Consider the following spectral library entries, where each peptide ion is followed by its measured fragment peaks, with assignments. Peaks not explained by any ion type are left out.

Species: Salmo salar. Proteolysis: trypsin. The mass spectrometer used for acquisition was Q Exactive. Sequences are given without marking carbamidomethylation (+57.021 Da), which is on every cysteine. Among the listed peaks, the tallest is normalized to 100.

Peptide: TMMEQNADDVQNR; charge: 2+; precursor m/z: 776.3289
(931.427 : 100) <y8>
(233.096 : 99) <b2>
(205.101 : 89) <a2>
(631.317 : 76) <y5>
(516.290 : 65) <y4>
(746.345 : 61) <y6>
(1059.479 : 56) <y9>
(1188.527 : 54) <y10>
(1042.454 : 52) <y9-NH3>
(817.374 : 49) <y7>
(261.090 : 37) <internal ME>
(1319.570 : 34) <y11>
(289.162 : 33) <y2>
(417.222 : 29) <y3>
(175.119 : 17) <y1>
(364.132 : 8) <b3>
How sure: 0.99

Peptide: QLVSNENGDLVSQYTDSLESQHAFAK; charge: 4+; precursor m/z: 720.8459
(216.097 : 100) <internal SQ>
(917.445 : 69) <y8>
(788.403 : 64) <y7>
(1333.636 : 56) <y12>
(1117.559 : 54) <y10>
(957.426 : 52) <b9>
(1232.600 : 46) <y11>
(185.165 : 46) <internal LV-CO>
(573.314 : 39) <y5>
(940.412 : 38) <b9-H2O+i>
(436.255 : 35) <y4>
(856.398 : 35) <y15^2>
(939.411 : 34) <b9-H2O>
(1030.524 : 32) <y9>
(748.854 : 29) <y13^2>
(365.218 : 28) <y3>
(1496.698 : 28) <y13>
(341.217 : 27) <b3>
(804.372 : 27) <y14-NH3^2>
(213.160 : 26) <internal LV>
(242.150 : 25) <b2>
(654.311 : 24) <b6-NH3>
(667.325 : 22) <y12^2>
(323.207 : 18) <b3-H2O>
(1053.489 : 17) <b10-NH3>
(201.123 : 16) <y2-NH3>
(1052.495 : 16) <b10-H2O>
(379.160 : 15) <internal SQY>
(653.326 : 15) <b6-H2O>
(559.283 : 14) <y10^2>
(671.341 : 13) <b6>
(224.138 : 12) <b2-H2O>
(331.125 : 12) <internal SNE>
(542.293 : 11) <b5>
(768.357 : 11) <b7-NH3>
(287.099 : 11) <internal NGD>
(524.279 : 11) <b5-H2O>
How sure: 0.99

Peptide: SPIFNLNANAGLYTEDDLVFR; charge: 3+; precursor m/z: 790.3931
(994.478 : 100) <y8>
(299.170 : 71) <internal LNA>
(893.428 : 63) <y7>
(175.118 : 63) <y1>
(1158.549 : 58) <y9+i>
(764.392 : 55) <y6>
(534.342 : 55) <y4>
(1157.547 : 50) <y9>
(649.366 : 46) <y5>
(322.187 : 28) <y2>
(1082.520 : 21) <b11-NH3>
(421.253 : 20) <y3>
(358.212 : 12) <internal PIF>
(447.221 : 10) <y7^2>
(298.175 : 10) <b3>
(786.410 : 9) <b7>
(1327.646 : 9) <y11>
(769.393 : 8) <b7-NH3>
(472.254 : 7) <internal PIFN>
How sure: 0.90

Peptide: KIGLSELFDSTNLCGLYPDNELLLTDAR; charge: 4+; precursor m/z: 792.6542
(246.156 : 100) <y2>
(575.315 : 93) <y5>
(688.398 : 82) <y6>
(462.229 : 45) <y4>
(456.173 : 42) <internal PDNE>
(801.485 : 32) <y7>
(1256.651 : 32) <y11>
(331.143 : 30) <internal LCG>
(327.130 : 22) <internal PDN>
(741.455 : 21) <b7>
(1003.544 : 18) <b9>
(361.182 : 16) <y3>
(1305.672 : 14) <b12>
(213.087 : 14) <internal PD>
(569.253 : 12) <internal PDNEL>
(888.515 : 11) <b8>
(710.371 : 10) <y12^2>
(930.508 : 6) <y8>
(216.098 : 6) <internal TN>
(1044.575 : 6) <y9>
(1239.618 : 5) <y11-NH3>
(1912.943 : 5) <b17+i>
(1159.602 : 5) <y10>
(1420.718 : 5) <y12+i>
(557.306 : 5) <y5-H2O>
(481.307 : 5) <b5-H2O>
(682.342 : 4) <internal PDNELL>
(628.368 : 4) <b6>
(1419.724 : 4) <y12>
(701.360 : 4) <b13-NH3^2>
(274.122 : 4) <internal LC>
(1911.950 : 4) <b17>
(357.178 : 4) <internal NEL>
How sure: 0.99